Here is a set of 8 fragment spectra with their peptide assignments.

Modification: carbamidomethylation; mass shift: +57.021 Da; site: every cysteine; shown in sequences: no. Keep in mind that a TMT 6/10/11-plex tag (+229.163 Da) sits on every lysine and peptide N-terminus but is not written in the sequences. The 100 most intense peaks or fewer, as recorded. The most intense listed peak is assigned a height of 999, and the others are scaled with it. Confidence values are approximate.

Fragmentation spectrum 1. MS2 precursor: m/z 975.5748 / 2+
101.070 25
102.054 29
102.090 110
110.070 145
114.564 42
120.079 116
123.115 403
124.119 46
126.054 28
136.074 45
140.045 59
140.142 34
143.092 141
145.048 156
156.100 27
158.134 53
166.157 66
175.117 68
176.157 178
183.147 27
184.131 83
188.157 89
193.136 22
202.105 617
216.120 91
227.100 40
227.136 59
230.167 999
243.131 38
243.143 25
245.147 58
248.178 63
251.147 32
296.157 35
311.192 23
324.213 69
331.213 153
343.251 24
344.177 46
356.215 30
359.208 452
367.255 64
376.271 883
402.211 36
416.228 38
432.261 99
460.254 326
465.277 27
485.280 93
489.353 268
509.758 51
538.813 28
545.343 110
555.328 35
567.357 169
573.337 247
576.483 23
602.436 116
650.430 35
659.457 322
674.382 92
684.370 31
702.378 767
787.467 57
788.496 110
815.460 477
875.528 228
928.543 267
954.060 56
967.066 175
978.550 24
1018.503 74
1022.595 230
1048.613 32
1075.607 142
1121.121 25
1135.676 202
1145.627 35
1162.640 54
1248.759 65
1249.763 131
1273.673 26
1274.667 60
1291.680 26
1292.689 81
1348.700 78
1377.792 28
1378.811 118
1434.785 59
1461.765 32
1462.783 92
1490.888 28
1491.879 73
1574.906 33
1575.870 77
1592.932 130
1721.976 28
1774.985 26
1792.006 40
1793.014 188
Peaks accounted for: y1 376.271, y2 489.353, y3 602.436, y4 659.457, y5 788.496, y6 875.528, y7 1022.595, y8 1135.676, y9 1248.759, y10 1377.792, y11 1490.888, b1 359.208, b2 460.254, b3 573.337, b4 702.378, b5 815.460, b6 928.543, b7 1075.607, b8 1162.640, b9 1291.680, b10 1348.700, y12-NH3 1574.906, y12-H2O++ 787.467, b3-H2O 555.328, b4-H2O 684.370, b9-H2O 1273.673, a1 331.213, a2 432.261, a3 545.343, a4 674.382, int(IE) 243.131, int(TIE) 344.177, int(IEI) 356.215, Imm-E 102.054, Imm-F 120.079, tag ion 230.167
Peptide matches: {"ETIEILFSEGLIK": 0.99}
Molecular formula: C85[13C]8H154N16[15N]2O26
Precursor mass error: -7.2 ppm
Share of listed intensity explained: 59%

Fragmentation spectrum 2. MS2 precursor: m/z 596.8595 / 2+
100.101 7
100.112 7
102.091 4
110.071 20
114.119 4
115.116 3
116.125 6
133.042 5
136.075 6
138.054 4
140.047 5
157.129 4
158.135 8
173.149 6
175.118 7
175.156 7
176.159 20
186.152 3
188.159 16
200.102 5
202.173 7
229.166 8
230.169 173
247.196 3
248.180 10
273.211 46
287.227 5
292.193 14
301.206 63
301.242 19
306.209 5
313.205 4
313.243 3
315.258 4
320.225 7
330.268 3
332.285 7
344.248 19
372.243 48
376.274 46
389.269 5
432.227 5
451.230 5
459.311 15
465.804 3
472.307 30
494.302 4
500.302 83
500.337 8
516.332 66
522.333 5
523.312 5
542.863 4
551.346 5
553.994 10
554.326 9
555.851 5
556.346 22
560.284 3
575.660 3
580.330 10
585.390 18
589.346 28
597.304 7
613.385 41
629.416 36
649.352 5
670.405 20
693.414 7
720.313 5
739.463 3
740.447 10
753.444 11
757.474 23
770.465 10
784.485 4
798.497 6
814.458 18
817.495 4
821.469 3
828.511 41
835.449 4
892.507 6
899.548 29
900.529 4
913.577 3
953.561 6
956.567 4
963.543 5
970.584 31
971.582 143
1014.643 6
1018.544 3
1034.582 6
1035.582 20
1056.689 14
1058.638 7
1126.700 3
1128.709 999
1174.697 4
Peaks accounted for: y1 376.274, y2 523.312, y3 580.330, y4 693.414, y5 821.469, y6 892.507, b1 301.206, b2 372.243, b3 500.302, b4 613.385, b5 670.405, y2-CH4SO 459.311, y3-CH4SO 516.332, y4-CH4SO 629.416, y5-CH4SO 757.474, y6-CH4SO 828.511, b6-CH4SO 753.444, a1 273.211, a2 344.248, a3 472.307, a4 585.390, tag ion 230.169
Peptide matches: {"AAQLGM[Oxidation]K": 0.99}
Molecular formula: C46[13C]8H95N11[15N]2O14S
Precursor mass error: -0.6 ppm
Share of listed intensity explained: 32%

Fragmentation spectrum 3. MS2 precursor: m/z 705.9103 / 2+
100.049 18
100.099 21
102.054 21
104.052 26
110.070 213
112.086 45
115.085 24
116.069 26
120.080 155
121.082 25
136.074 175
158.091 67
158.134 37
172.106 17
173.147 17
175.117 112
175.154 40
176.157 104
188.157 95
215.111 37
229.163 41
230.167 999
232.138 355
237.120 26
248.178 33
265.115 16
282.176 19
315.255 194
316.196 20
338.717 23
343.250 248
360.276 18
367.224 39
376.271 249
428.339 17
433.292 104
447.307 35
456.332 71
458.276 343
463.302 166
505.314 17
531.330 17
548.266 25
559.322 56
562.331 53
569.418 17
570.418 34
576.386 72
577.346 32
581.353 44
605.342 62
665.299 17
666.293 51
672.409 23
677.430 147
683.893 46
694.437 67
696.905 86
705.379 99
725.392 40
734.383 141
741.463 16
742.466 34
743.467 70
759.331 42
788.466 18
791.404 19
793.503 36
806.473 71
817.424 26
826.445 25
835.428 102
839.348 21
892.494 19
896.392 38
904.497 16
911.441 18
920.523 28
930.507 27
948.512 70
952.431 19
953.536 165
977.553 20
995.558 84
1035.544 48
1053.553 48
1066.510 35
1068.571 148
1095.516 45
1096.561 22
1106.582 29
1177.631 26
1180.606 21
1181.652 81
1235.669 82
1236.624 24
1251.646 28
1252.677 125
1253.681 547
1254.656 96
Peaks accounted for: y1 376.271, y2 463.302, y3 576.386, y4 677.430, y5 806.473, y6 953.536, y7 1068.571, b1 343.250, b2 458.276, b3 605.342, b4 734.383, b5 835.428, b6 948.512, b7 1035.544, y5-H2O 788.466, b5-H2O 817.424, b6-H2O 930.507, a1 315.255, a3 577.346, a6 920.523, precursor-H2O++ 696.905, Imm-E 102.054, Imm-F 120.080, tag ion 230.167, Imm-F isotope 121.082
Peptide matches: {"IDFETLSK": 0.99}
Molecular formula: C59[13C]8H109N11[15N]2O19
Precursor mass error: -7.9 ppm
Share of listed intensity explained: 47%

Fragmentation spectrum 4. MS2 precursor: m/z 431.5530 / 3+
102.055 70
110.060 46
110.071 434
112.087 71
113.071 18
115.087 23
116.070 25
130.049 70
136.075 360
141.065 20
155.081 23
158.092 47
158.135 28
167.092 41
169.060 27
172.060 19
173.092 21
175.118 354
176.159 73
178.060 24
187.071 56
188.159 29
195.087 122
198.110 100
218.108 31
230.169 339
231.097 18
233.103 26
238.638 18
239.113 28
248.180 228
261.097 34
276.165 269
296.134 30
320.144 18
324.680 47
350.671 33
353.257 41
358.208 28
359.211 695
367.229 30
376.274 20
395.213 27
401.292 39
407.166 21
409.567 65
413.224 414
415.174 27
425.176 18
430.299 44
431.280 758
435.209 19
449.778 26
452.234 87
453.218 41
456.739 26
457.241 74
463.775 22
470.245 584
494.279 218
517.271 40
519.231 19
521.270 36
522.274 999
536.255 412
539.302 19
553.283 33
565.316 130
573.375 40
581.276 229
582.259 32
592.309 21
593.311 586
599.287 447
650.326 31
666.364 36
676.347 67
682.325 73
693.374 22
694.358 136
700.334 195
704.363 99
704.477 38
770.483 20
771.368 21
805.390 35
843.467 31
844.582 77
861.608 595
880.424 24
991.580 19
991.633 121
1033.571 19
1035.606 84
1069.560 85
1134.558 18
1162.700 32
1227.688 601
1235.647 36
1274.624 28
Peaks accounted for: y1 175.118, y2 276.165, y3 413.224, y4 470.245, y5 599.287, y6 700.334, y6++ 350.671, y7 771.368, b1 359.211, b2 522.274, b3 593.311, b4 694.358, b6 880.424, y1-NH3 158.092, y3-H2O 395.213, y3-H2O++ 198.110, y4-H2O 452.234, y4-NH3 453.218, y5-H2O 581.276, y5-NH3 582.259, y6-H2O 682.325, b4-H2O 676.347, b5-H2O 805.390, a2 494.279, a3 565.316, a4 666.364, int(AT-H2O) 155.081, int(GH-CO) 167.092, int(EG-H2O) 169.060, int(AT) 173.092, int(EG) 187.071, int(GH) 195.087, int(TE) 231.097, int(HT) 239.113, int(GHT) 296.134, int(TEGH) 425.176, Imm-E 102.055, Imm-H 110.071, Imm-R-NH3 112.087, Imm-Y 136.075, tag ion 230.169
Peptide matches: {"EYATEGHTR": 0.99}
Molecular formula: C52[13C]4H86N15[15N]O19
Precursor mass error: +0.9 ppm
Share of listed intensity explained: 62%

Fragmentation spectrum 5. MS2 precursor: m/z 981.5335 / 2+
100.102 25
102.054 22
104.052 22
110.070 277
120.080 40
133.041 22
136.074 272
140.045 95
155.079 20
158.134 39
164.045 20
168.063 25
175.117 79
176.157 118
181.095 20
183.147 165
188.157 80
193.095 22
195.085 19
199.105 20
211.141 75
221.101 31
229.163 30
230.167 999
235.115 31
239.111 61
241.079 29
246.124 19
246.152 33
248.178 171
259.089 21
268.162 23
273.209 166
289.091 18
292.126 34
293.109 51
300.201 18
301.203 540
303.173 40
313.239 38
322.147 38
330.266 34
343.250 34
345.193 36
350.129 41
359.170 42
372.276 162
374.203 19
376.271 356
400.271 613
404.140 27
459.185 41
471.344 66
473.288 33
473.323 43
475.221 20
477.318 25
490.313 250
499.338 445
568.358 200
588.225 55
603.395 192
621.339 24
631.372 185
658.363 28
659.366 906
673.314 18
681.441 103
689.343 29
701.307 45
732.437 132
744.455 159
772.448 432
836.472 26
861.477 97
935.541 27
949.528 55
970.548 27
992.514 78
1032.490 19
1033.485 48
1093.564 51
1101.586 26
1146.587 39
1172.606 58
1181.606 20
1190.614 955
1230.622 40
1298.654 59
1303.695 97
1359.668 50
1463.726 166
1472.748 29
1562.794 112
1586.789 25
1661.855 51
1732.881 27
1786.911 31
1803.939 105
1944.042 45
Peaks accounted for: y1 376.271, y2 490.313, y3 603.395, y4 732.437, y5 861.477, y6 992.514, y7 1093.564, y8 1190.614, y9 1303.695, y10 1463.726, y11 1562.794, y12 1661.855, b1 301.203, b2 400.271, b3 499.338, b4 659.366, b5 772.448, b7 970.548, b8 1101.586, b9 1230.622, b10 1359.668, b11 1472.748, b12 1586.789, y2-NH3 473.288, y8-H2O 1172.606, a1 273.209, a2 372.276, a3 471.344, a4 631.372, a5 744.455, int(PT-H2O) 181.095, int(IP-CO) 183.147, int(PT) 199.105, int(IP) 211.141, int(EE-H2O) 241.079, int(EE) 259.089, int(VVC) 359.170, int(PTME) 459.185, int(PTMEE) 588.225, int(PTMEEL) 701.307, Imm-E 102.054, Imm-M 104.052, Imm-C(cam) 133.041, tag ion 230.167
Peptide matches: {"AVVCIPTMEELNK": 0.90}
Molecular formula: C80[13C]8H150N18[15N]2O25S2
Precursor mass error: -10.5 ppm
Share of listed intensity explained: 73%

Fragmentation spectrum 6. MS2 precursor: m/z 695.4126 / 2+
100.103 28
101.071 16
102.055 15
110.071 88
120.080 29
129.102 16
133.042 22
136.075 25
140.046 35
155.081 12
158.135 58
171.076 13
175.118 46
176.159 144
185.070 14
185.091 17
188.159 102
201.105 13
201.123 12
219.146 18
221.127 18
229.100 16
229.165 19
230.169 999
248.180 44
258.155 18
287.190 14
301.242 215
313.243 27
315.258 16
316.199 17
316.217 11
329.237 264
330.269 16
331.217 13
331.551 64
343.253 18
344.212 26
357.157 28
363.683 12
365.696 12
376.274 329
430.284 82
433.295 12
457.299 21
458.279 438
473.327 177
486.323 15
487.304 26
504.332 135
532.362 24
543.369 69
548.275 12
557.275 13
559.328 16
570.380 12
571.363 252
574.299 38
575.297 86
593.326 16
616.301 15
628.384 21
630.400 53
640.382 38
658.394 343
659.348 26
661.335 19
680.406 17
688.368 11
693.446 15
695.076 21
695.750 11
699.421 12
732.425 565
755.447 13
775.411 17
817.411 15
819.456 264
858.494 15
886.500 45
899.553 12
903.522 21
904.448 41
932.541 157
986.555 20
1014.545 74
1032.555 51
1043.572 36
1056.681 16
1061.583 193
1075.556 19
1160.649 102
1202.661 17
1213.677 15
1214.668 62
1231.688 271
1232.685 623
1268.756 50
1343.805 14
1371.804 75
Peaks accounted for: y1 376.274, y2 504.332, y4 732.425, y5 819.456, y6 932.541, y7 1061.583, b1 329.237, b2 458.279, b3 571.363, b4 658.394, b5 755.447, b7 1014.545, y2-H2O 486.323, y2-NH3 487.304, y7-H2O 1043.572, b4-H2O 640.382, a1 301.242, a2 430.284, a3 543.369, a4 630.400, a7 986.555, int(SP) 185.091, int(PM-CO) 201.105, int(LS) 201.123, int(PM) 229.100, int(PMQ) 357.157, Imm-Q 101.071, Imm-E 102.055, tag ion 230.169
Peptide matches: {"VELSPMQK": 0.99}
Molecular formula: C56[13C]8H110N12[15N]2O17S
Precursor mass error: +0.2 ppm
Share of listed intensity explained: 60%

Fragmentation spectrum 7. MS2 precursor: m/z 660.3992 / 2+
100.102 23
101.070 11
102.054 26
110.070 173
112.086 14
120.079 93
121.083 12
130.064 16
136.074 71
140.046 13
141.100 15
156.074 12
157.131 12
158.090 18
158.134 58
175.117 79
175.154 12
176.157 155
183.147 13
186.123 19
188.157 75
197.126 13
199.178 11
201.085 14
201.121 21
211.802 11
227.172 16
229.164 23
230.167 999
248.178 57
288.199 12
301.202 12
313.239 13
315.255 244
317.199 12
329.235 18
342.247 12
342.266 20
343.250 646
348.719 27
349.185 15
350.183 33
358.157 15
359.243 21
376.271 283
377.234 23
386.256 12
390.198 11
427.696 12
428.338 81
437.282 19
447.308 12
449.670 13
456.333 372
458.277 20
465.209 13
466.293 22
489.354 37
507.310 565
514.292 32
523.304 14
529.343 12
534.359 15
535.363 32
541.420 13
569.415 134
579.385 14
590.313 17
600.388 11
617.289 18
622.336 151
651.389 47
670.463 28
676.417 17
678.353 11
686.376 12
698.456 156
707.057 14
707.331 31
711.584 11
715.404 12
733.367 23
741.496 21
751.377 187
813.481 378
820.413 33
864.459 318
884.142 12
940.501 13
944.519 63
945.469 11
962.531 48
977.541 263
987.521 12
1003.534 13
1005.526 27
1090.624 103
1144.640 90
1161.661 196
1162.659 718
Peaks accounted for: y1 376.271, y2 507.310, y3 622.336, y4 751.377, y5 864.459, y6 977.541, b1 343.250, b2 456.333, b3 569.415, b4 698.456, b5 813.481, b6 944.519, y1-NH3 359.243, y4-H2O 733.367, a1 315.255, a2 428.338, a3 541.420, a4 670.463, precursor-H2O++ 651.389, int(IL-CO) 199.178, int(IL) 227.172, int(LED) 358.157, Imm-E 102.054, tag ion 230.167
Peptide matches: {"LILEDMK": 0.99}
Molecular formula: C54[13C]8H108N10[15N]2O16S
Precursor mass error: -7.4 ppm
Share of listed intensity explained: 63%

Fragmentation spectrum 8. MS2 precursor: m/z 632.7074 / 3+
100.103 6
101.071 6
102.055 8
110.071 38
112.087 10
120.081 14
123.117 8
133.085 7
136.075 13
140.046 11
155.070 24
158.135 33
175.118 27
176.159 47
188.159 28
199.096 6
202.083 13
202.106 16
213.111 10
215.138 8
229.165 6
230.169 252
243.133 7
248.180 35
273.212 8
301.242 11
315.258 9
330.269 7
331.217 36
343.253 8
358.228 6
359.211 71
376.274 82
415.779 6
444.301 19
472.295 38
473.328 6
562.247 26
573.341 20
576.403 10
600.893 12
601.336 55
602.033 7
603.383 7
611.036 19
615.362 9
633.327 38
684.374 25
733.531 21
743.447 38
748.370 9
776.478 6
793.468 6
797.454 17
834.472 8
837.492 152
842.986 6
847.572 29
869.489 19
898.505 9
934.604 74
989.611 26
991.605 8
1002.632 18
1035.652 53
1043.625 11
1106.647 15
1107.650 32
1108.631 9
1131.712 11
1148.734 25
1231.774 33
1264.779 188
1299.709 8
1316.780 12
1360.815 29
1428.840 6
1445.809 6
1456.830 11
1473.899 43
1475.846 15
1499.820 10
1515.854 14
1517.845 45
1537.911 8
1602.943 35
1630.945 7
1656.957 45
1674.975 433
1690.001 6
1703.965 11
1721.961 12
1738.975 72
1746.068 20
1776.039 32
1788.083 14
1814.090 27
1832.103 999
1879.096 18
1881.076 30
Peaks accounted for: y1 376.274, y2 733.531, y3 847.572, y4 934.604, y5 1035.652, y6 1148.734, b1 359.211, b2 472.295, b3 601.336, b4 748.370, y3-NH3++ 415.779, y6-NH3 1131.712, y7-CH4SO 1231.774, y8-CH4SO 1360.815, y9-CH4SO 1473.899, b4-CH4SO 684.374, b5-CH4SO 797.454, b6-CH4SO 898.505, b9-CH4SO 1456.830, a1 331.217, a2 444.301, a3 573.341, Imm-E 102.055, tag ion 230.169
Peptide matches: {"ELEM[Oxidation]ITSNKK": 0.90}
Molecular formula: C74[13C]12H149N16[15N]3O25S
Precursor mass error: -0.1 ppm
Share of listed intensity explained: 25%

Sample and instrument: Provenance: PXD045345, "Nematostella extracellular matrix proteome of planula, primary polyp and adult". Source species: Nematostella vectensis. Digested with trypsin. The data come from Q Exactive.